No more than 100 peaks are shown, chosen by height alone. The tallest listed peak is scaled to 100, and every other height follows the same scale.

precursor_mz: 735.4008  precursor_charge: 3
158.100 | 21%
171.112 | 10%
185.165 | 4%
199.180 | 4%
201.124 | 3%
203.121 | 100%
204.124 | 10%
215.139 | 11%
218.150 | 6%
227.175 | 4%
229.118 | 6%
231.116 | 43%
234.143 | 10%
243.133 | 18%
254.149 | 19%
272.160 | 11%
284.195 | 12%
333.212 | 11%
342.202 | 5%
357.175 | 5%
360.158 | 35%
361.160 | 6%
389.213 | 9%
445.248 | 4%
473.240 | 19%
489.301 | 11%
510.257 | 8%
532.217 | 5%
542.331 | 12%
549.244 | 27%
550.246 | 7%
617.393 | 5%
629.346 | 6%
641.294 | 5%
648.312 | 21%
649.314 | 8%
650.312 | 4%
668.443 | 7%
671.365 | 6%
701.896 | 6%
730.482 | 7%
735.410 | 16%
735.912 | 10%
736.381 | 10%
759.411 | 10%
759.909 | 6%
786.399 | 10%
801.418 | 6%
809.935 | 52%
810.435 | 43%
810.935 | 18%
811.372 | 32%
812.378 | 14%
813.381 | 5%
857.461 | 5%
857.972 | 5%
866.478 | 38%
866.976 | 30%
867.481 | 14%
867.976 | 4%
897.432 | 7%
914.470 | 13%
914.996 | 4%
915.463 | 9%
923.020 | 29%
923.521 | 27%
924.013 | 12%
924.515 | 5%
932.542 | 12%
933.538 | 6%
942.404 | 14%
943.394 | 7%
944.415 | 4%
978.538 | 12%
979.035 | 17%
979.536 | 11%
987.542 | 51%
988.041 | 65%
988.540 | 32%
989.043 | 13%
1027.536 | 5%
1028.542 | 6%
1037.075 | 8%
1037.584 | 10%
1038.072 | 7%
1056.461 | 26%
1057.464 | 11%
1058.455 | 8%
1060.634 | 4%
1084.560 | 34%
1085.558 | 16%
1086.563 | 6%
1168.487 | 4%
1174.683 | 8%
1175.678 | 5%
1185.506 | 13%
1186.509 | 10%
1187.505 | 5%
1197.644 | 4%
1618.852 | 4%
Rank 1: MVELITDEVNKSDLKGVVSK
Reliability: near certain
Mods: none
Molecular formula: C95H166N24O33S
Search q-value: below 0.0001
Source protein: Small ribosomal subunit protein eS1 (100115751, A0A7M7LJ09)
Protein's organism: Nasonia vitripennis
Peak assignments: 199.180 -> internal LI-CO; 201.124 -> internal VE-CO; 203.121 -> a2; 204.124 -> a2 13C; 215.139 -> internal IT; 227.175 -> internal LI; 229.118 -> internal VE; 231.116 -> b2; 234.143 -> y2; 243.133 -> internal EL; 333.212 -> y3; 342.202 -> internal VEL; 360.158 -> b3; 361.160 -> b3 13C; 445.248 -> a4; 473.240 -> b4; 489.301 -> y5; 617.393 -> y6; 701.896 -> y13^2; 730.482 -> y7; 759.411 -> y14^2; 759.909 -> y14^2 13C; 801.418 -> y15-NH3^2; 809.935 -> y15^2; 810.435 -> y15^2 13C; 810.935 -> y15^2 13C2; 857.461 -> y16-H2O^2; 857.972 -> y16-NH3^2; 866.478 -> y16^2; 866.976 -> y16^2 13C; 867.481 -> y16^2 13C2; 867.976 -> y16^2 13C3; 923.020 -> y17^2; 923.521 -> y17^2 13C; 932.542 -> y9; 933.538 -> y9 13C; 978.538 -> y18-H2O^2; 979.035 -> y18-NH3^2; 979.536 -> y18-NH3^2 13C; 987.542 -> y18^2; 988.041 -> y18^2 13C; 988.540 -> y18^2 13C2; 989.043 -> y18^2 13C3; 1037.075 -> y19^2; 1037.584 -> y19^2 13C; 1060.634 -> y10; 1174.683 -> y11; 1175.678 -> y11 13C; 1618.852 -> y15
Probable co-eluting peptide: GLLENMYVC[Carbamidomethyl]NQK, 2+, precursor 734.85. Ions: 171.112 -> b2; 284.195 -> b3; 389.213 -> y3; 549.244 -> y4; 648.312 -> y5; 811.372 -> y6; 1056.461 -> y8; 1185.506 -> y9

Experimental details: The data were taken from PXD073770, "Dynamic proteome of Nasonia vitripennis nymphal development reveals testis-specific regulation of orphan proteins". The sample originates from Nasonia vitripennis. The digest was prepared with trypsin. The spectra were recorded on Q Exactive HF.